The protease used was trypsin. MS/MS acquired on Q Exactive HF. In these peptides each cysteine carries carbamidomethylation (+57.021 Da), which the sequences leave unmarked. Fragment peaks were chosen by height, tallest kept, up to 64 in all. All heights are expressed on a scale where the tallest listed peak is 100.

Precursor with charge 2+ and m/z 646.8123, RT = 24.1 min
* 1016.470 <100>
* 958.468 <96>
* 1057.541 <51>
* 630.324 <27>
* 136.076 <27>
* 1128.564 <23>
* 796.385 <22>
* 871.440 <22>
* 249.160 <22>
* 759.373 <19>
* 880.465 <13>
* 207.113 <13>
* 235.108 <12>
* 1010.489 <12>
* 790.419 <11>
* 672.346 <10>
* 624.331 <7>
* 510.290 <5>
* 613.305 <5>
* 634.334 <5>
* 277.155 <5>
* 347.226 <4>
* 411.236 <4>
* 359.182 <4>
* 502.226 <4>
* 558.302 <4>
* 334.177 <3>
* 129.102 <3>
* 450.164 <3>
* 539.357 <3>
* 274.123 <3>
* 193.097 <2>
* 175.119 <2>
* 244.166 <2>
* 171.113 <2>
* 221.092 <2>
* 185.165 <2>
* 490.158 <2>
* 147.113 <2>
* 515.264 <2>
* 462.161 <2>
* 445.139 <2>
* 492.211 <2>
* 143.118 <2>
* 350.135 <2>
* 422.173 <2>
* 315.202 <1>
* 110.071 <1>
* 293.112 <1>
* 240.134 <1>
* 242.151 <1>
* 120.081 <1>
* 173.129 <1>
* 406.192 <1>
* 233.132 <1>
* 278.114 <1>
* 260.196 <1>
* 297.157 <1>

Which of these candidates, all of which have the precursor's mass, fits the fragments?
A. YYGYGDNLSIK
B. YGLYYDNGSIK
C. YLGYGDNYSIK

It is C, YLGYGDNYSIK.

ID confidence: 99%
Peaks accounted for:
y1-H2O 129.102
imm(Y) 136.076
y1 147.113
a2 249.160
y2 260.196
b2 277.155
GYG internal 278.114
b3 334.177
y3 347.226
YGDN internal 450.164
y4 510.290
y5 624.331
y7 796.385
y9 1016.470